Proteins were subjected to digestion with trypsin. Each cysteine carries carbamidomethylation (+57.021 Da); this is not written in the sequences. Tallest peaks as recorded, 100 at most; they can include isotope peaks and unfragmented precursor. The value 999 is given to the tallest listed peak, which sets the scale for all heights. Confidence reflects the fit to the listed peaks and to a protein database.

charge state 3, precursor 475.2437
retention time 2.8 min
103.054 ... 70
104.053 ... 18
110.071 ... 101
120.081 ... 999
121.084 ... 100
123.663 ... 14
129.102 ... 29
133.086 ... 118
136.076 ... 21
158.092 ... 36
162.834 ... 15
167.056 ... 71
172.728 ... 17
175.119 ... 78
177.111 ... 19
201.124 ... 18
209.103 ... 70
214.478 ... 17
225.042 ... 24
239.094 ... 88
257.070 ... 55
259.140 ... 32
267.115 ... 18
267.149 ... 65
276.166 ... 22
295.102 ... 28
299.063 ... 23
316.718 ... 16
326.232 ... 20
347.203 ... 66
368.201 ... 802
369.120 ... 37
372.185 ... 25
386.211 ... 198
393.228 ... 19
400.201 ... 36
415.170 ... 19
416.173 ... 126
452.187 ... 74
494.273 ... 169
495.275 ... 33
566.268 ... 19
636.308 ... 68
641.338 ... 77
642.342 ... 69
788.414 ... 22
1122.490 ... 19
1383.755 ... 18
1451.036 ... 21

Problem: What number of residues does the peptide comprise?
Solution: Residue count: 12.

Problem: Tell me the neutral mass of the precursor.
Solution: 1422.709 Da [(m/z − 1.00728) × 3].

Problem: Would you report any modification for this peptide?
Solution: No.

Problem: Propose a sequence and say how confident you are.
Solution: AHNEIAFFFATR, probability 99%

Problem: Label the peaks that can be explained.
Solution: y(1)+ (175.12), y(2)+ (276.17), y(3)+ (347.20), y(4)+ (494.27), y(5)+ (641.34), y(6)+ (788.41), b(2)+ (209.10), b(4)+ (452.19), b(6)+ (636.31), y(1)-NH3+ (158.09), y(2)-NH3+ (259.14), b(10)-NH3++ (566.27), imm. H (110.07), imm. F (120.08), imm. F isotope (121.08), y(4)+ isotope (495.28)